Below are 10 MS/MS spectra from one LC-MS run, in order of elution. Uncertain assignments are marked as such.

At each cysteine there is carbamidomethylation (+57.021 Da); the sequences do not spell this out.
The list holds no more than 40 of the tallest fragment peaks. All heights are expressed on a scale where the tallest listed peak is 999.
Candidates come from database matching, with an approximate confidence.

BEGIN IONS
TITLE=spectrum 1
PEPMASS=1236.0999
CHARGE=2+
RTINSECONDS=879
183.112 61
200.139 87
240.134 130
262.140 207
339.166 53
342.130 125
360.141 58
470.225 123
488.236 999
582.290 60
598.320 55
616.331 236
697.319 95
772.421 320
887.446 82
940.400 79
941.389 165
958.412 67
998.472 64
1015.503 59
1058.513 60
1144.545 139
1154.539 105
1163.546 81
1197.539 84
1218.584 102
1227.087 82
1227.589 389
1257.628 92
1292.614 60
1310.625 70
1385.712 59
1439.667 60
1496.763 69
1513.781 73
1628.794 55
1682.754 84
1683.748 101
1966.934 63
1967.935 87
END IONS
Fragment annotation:
262.14: y2 +DK
488.24: y4 +PE
616.33: y5 +K
772.42: y7 +GV
887.45: y8 +D
1015.50: y9 +Q
1144.55: y10 +E
1257.63: y11 +I
1385.71: y12 +K
1513.78: y13 +Q
1628.79: y14 +D
958.41: b8
470.23: y4-H2O
598.32: y5-H2O
998.47: y9-NH3
1496.76: y13-NH3
1163.55: y20-NH3 2+
339.17: b3-H2O
582.29: b5-NH3
697.32: b6-NH3
940.40: b8-H2O
941.39: b8-NH3
1197.54: b10-NH3
1310.63: b11-NH3
1439.67: b12-NH3
1682.75: b14-NH3
1966.93: b17-NH3
1154.54: b20-NH3 2+
200.14: a2
1227.09: precursor-H2O 2+
1227.59: precursor-NH3 2+
342.13: PED internal
1683.75: b14-NH3 isotope
1967.94: b17-NH3 isotope
Leading candidate: QVEKNDEDQKIEQDGVKPEDK
Certainty: secure

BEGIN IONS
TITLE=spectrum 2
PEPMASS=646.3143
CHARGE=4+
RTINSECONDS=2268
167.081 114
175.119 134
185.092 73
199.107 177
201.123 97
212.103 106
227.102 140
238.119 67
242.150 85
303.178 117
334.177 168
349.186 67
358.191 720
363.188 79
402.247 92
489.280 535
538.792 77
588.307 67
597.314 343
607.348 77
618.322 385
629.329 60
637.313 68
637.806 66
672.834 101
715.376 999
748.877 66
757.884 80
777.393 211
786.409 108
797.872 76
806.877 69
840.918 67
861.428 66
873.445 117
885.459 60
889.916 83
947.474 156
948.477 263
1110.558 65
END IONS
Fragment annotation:
175.12: y1 +R
303.18: y3 +GA
402.25: y4 +V
489.28: y5 +S
618.32: y6 +E
715.38: y7 +P
358.19: y7 2+
786.41: y8 +A
873.45: y9 +S
334.18: b3 +GIY
777.39: b7
806.88: b15 2+
349.19: y7-H2O 2+
1110.56: y12-H3PO4
757.88: b15-H3PO4 2+
797.87: b15-H2O 2+
889.92: b17-H2O 2+
167.08: PS-H2O internal
185.09: PS internal
199.11: PE-CO internal
201.12: SL internal
227.10: PE internal
Leading candidate: GIYASERPKSLGDAS[Phospho]PSAPESVGAR
Certainty: probable
Alternatives: GIYASERPKS[Phospho]LGDASPSAPESVGAR - outside chance
Too few site-determining ions to place the modification firmly.

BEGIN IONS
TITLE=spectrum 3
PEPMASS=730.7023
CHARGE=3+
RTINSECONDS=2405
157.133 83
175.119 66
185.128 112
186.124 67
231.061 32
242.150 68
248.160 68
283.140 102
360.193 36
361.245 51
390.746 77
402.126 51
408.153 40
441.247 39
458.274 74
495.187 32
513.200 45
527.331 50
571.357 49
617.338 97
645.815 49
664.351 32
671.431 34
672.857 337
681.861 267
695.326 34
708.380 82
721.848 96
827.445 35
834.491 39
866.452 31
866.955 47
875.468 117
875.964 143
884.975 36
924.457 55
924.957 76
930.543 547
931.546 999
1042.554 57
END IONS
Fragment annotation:
248.16: y2 +TK
361.25: y3 +L
1042.55: y9
924.46: y17 2+
185.13: b2 +IA
242.15: b3 +G
875.47: y17-H3PO4 2+
157.13: a2
875.96: y17-H3PO4 2+ isotope
924.96: y17 2+ isotope
Leading candidate: IAGTPGTGGRLS[Phospho]PENNQVLTK
Certainty: probable
Another precursor seems to contribute: DDNGKPYVLPSVR/2 at m/z 730.38, with y1 175.12, b2 231.06, b4 402.13, y4 458.27, y5 571.36, y8 930.54

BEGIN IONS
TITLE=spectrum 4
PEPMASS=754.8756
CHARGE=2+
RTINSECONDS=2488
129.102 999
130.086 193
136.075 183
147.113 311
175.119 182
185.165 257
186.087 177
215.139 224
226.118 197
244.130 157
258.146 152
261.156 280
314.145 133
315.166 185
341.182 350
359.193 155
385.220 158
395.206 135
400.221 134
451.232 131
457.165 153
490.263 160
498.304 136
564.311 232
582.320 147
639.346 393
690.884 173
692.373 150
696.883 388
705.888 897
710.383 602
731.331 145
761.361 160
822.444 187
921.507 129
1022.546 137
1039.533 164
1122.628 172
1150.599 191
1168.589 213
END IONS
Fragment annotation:
147.11: y1 +K
261.16: y2 +N
490.26: y5 +TGA
129.10: y1-H2O
130.09: y1-NH3
244.13: y2-NH3
315.17: y3-NH3
822.44: b8-H3PO4
921.51: b9-H3PO4
1022.55: b10-H3PO4
1150.60: b12-H3PO4
705.89: precursor-H3PO4 2+
258.15: VTG internal
Leading candidate: [Acetyl]-S[Phospho]SSRPVALVTGANK
Certainty: outside chance
Alternatives: [Acetyl]-SSS[Phospho]RPVALVTGANK - outside chance; [Acetyl]-SS[Phospho]SRPVALVTGANK - outside chance
Too few site-determining ions to place the modification firmly.

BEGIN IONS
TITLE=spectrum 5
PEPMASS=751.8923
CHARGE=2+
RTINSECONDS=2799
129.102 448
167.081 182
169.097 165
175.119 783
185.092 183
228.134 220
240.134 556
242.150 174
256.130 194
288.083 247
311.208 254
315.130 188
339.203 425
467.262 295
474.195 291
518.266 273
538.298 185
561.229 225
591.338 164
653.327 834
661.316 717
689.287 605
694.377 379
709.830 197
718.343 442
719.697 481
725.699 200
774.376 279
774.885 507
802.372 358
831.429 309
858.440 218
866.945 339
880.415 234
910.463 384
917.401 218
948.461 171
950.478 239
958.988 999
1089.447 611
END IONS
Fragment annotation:
175.12: y1 +R
948.46: y8
694.38: y12 2+
538.30: b5-NH3
Leading candidate: DRVALSNMNVIDR
Certainty: probable

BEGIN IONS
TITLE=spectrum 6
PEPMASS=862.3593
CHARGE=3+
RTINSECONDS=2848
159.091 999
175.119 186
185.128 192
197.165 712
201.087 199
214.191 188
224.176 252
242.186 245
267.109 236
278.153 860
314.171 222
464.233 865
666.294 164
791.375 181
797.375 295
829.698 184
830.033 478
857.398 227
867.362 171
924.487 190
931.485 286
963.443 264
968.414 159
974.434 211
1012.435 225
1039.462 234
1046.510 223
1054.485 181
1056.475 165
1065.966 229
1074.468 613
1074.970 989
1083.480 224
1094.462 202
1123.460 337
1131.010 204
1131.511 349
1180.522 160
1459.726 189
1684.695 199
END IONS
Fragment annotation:
278.15: y2 +MK
464.23: y3 +W
666.29: y5 +SD
867.36: y7 +SN
968.41: y8 +T
242.19: b2 +KI
1094.46: y10-H3PO4
1123.46: y19-H3PO4 2+
224.18: b2-H2O
1012.44: b18-H3PO4 2+
214.19: a2
829.70: precursor-H3PO4 3+
314.17: IAE internal
159.09: imm(W)
830.03: precursor-H3PO4 3+ isotope
Leading candidate: KIAELEEERS[Phospho]QGS[Phospho]TSNSDWMK
Certainty: probable

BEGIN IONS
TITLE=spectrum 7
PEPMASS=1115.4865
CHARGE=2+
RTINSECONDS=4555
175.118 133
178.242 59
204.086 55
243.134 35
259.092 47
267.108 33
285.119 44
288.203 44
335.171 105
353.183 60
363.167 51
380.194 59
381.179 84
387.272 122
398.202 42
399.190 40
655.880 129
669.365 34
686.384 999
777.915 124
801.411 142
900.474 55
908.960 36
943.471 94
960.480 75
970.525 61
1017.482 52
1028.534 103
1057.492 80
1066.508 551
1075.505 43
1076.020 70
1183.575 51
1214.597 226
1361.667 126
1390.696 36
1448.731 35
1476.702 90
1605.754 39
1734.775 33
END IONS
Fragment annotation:
175.12: y1 +R
288.20: y2 +I
387.27: y3 +V
686.38: y6 +PSD
801.41: y7 +D
900.47: y8 +V
1028.53: y9 +Q
1214.60: y11 +GE
1361.67: y12 +F
1476.70: y13 +D
1605.75: y14 +E
1734.78: y15 +E
669.37: y6-NH3
285.12: b3-H3PO4
398.20: b4-H3PO4
243.13: IE internal
259.09: EE internal
399.19: VDPS internal
Leading candidate: QSS[Phospho]IEEDFGEQVDPSDVIR
Certainty: uncertain
Alternatives: QS[Phospho]SIEEDFGEQVDPSDVIR - uncertain
Too few site-determining ions to place the modification firmly.

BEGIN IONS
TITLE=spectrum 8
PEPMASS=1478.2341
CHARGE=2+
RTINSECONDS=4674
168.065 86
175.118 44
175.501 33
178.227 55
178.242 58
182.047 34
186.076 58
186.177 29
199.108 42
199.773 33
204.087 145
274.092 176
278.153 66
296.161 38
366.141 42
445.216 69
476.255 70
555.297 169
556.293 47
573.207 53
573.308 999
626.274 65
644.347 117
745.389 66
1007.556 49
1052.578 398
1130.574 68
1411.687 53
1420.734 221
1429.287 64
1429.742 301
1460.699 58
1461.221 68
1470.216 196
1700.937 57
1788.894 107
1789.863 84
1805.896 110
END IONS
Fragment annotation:
278.15: y2 +MK
476.26: y4 +PT
573.31: y5 +P
644.35: y6 +A
745.39: y7 +T
1052.58: y10 +PPL
1429.74: y13 +PLS[Phospho]
555.30: y5-H2O
1411.69: y13-H2O
626.27: b6-NH3
1805.90: b17-H3PO4
199.11: PT internal
296.16: PPT internal
Leading candidate: QELANSSDVTLPDRPLS[Phospho]PPLTAPPTMK
Certainty: favoured

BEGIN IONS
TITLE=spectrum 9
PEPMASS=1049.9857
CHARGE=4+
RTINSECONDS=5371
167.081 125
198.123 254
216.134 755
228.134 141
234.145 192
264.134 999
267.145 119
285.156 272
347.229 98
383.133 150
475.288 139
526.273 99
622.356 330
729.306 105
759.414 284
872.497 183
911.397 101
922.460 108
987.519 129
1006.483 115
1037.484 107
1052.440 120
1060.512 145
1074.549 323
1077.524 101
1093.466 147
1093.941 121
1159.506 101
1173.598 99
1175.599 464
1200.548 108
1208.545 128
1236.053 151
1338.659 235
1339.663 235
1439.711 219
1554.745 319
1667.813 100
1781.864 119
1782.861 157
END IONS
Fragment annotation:
234.15: y2 +SK
347.23: y3 +I
475.29: y4 +Q
622.36: y5 +F
759.41: y6 +H
872.50: y7 +L
987.52: y8 +D
1074.55: y9 +S
1175.60: y10 +T
1338.66: y11 +Y
1439.71: y12 +T
1554.75: y13 +D
1667.81: y14 +L
1781.86: y15 +N
216.13: b2 +SK
383.13: b3 +S[Phospho]
198.12: b2-H2O
285.16: b3-H3PO4
1093.94: b19-NH3 2+
228.13: NL internal
526.27: LHFQ internal
1339.66: y11 isotope
1782.86: y15 isotope
Leading candidate: SKS[Phospho]PPPPEEEAKDEEEDQTLVNLDTYTSDLHFQISK
Certainty: favoured
Alternatives: S[Phospho]KSPPPPEEEAKDEEEDQTLVNLDTYTSDLHFQISK - outside chance
Too few site-determining ions to place the modification firmly.

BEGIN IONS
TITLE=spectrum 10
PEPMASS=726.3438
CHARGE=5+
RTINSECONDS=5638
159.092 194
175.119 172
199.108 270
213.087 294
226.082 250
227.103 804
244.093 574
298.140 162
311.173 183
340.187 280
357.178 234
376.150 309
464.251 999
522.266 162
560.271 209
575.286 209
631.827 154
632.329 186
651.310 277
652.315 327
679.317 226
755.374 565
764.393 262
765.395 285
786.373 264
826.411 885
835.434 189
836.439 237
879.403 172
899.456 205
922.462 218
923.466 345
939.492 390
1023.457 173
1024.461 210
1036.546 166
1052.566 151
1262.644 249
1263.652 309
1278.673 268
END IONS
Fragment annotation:
464.25: y4
755.37: y6 +YQ
826.41: y7 +A
939.49: y8 +I
1278.67: y11 +PEI
244.09: b2 +EN
357.18: b3 +I
575.29: y5-NH3
922.46: y8-NH3
226.08: b2-H2O
199.11: PE-CO internal
213.09: PD internal
227.10: PE internal
298.14: APE internal
340.19: PEI internal
376.15: PDY internal
560.27: PDYIA internal
159.09: imm(W)
Leading candidate: ENIWDGVTTKTFCGT[Phospho]PDYIAPEIIAYQPYGK
Certainty: outside chance
Alternatives: ENIWDGVTTKTFCGTPDY[Phospho]IAPEIIAYQPYGK - outside chance; ENIWDGVT[Phospho]TKTFCGTPDYIAPEIIAYQPYGK - outside chance; ENIWDGVTT[Phospho]KTFCGTPDYIAPEIIAYQPYGK - outside chance
Too few site-determining ions to place the modification firmly.

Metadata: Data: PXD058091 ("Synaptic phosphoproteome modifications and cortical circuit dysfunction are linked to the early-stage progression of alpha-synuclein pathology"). Organism: Mus musculus. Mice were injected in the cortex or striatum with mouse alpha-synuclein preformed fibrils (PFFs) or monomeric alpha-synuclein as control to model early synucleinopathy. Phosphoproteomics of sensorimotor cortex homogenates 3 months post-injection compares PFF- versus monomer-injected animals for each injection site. Sample details: strain: C57; material: sensorimotor cortex homogenate; treatment: alpha-synuclein preformed fibrils; time: 3 months post-injection; extract: phosphopeptide enrichment (PolyMAC). Enzyme used for proteolysis: trypsin. Peptides were fragmented with HCD and the spectra were recorded on Orbitrap Fusion Lumos.